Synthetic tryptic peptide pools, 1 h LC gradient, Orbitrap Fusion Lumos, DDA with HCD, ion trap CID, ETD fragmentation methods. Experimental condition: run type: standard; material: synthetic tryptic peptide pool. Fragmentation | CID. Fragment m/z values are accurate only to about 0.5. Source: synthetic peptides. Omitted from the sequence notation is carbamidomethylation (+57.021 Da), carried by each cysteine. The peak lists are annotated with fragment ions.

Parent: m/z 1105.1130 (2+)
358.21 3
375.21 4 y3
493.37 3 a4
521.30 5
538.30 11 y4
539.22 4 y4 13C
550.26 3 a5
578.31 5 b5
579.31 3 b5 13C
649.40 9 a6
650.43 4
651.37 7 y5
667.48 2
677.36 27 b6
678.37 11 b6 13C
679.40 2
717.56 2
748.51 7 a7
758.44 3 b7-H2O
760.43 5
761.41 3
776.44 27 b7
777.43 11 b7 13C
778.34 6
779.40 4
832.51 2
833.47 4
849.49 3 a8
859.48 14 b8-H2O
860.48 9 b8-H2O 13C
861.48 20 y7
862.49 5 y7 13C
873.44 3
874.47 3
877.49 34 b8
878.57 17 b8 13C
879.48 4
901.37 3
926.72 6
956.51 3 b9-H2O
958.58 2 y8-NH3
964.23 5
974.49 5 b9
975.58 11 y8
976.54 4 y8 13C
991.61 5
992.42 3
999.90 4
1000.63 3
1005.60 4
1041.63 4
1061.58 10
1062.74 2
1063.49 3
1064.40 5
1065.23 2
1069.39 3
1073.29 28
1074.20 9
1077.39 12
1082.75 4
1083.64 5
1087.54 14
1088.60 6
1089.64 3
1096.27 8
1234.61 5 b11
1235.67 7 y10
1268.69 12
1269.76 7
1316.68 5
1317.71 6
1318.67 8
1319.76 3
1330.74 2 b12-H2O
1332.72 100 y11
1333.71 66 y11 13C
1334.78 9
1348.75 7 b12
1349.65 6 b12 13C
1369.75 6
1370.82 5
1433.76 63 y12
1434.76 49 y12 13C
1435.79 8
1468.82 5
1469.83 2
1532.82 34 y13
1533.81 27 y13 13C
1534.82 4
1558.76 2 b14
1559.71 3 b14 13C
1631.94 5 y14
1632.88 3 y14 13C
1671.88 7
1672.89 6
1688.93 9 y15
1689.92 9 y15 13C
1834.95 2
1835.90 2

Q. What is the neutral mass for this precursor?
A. 2208.211 Da, i.e. (m/z − 1.00728) × 2.

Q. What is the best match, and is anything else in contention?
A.
* PLFYGVVTPM(+15.99)LNPIIYSLR: 0.99

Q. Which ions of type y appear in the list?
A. y3, y4, y5, y7, y8, y10, y11, y12, y13, y14 and y15.

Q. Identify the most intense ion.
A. The peak at m/z 1332.72 is y11: the last 11 residues (PMLNPIIYSLR), charge 1+.

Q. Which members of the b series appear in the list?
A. b5, b6, b7, b8, b9, b11, b12 and b14.

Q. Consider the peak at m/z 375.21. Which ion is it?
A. m/z 375.21, ion y3, the last 3 residues (SLR), charge 1+.